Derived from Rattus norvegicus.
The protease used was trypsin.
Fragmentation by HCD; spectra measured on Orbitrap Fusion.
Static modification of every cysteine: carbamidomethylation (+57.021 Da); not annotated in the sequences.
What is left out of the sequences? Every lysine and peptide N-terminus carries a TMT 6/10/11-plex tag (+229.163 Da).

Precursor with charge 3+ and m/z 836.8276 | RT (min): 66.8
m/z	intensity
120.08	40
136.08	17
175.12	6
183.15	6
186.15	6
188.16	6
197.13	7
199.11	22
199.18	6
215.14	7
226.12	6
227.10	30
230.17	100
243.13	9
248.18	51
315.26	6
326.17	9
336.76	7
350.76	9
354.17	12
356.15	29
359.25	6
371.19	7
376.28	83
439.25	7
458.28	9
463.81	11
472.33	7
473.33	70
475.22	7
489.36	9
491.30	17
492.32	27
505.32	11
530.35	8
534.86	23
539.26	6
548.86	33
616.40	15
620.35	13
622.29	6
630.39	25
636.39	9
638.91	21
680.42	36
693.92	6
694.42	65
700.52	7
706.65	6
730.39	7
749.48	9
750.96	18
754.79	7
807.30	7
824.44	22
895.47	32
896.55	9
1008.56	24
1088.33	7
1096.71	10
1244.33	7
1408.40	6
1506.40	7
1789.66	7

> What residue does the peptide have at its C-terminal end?
K (lysine).

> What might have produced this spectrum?
LKPEGLYQLLAGFEDK - 0.99

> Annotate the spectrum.
230.17 -> intact tag | 376.28 -> y1 | 694.42 -> b8²⁺ | 120.08 -> imm F | 548.86 -> b6²⁺ | 895.47 -> y6 | 227.10 -> int. PE | 492.32 -> b5²⁺ | 630.39 -> b7²⁺ | 1008.56 -> y7 | 199.11 -> int. PE-CO | 824.44 -> y5 | 750.96 -> b9²⁺ | 491.30 -> y2 | 136.08 -> imm Y | 620.35 -> y3 | 463.81 -> b4²⁺ | 1096.71 -> b6 | 350.76 -> b2²⁺ | 700.52 -> b2 | 359.25 -> y1-NH3 | 315.26 -> a1

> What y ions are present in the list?
y1, y2, y3, y5, y6 and y7.

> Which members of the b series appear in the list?
b2, b4, b5, b6, b7, b8 and b9.

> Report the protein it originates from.
Inosine triphosphate pyrophosphatase (Itpa, D3ZW55), residues 95 to 110.

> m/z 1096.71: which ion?
It is b6 at m/z 1096.71: the first 6 residues (LKPEGL), charge 1+.